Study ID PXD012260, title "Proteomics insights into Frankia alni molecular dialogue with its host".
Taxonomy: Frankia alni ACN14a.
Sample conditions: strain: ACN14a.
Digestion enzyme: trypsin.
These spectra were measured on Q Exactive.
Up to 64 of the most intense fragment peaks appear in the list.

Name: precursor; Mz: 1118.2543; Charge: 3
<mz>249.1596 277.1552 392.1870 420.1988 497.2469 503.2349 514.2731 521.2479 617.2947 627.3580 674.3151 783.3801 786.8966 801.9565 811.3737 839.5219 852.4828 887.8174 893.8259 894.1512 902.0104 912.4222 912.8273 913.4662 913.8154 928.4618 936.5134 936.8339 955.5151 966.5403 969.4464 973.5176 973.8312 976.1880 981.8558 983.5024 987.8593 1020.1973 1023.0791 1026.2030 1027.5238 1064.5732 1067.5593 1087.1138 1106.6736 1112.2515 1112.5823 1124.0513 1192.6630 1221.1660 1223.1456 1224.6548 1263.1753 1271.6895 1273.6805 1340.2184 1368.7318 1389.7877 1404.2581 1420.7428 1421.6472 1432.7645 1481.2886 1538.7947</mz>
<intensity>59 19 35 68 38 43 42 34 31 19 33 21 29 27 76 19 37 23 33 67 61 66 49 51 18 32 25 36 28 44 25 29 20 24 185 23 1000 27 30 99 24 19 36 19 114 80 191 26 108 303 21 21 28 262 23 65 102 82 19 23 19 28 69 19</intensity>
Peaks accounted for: 249.1596 (a2), 277.1552 (b2), 392.1870 (b3), 420.1988 (internal PGAGH), 497.2469 (y4-NH3), 514.2731 (y4), 521.2479 (internal PGAGHT), 617.2947 (b6), 627.3580 (y5), 674.3151 (b7), 783.3801 (a8), 801.9565 (y15++), 811.3737 (b8), 839.5219 (y7), 852.4828 (y16++), 902.0104 (y17++), 912.4222 (b9), 966.5403 (y18++), 969.4464 (b10), 987.8593 (y29+++), 1023.0791 (y19++), 1026.2030 (y30+++), 1087.1138 (y20++), 1106.6736 (y10), 1112.2515 (precursor-H2O+++), 1112.5823 (precursor-NH3+++), 1124.0513 (b22++), 1192.6630 (y22++), 1221.1660 (y23++), 1263.1753 (y24-NH3++), 1271.6895 (y24++), 1340.2184 (y25++), 1368.7318 (y26++), 1389.7877 (y13), 1404.2581 (y27++), 1432.7645 (y28++), 1481.2886 (y29++), 1538.7947 (y30++)
Leading candidate: YIDPGAGHTGPNQIEVTGRPGEPAVLVLPQNR [high]
Calculated monoisotopic mass: 3351.7324 Da
Precursor mass error: +2.6 ppm
Intensity explained: 79%
From protein: Cytochrome c oxidase subunit 2 (cyoA, Q0RFI0)
Location: 135-166
Taxon: Frankia alni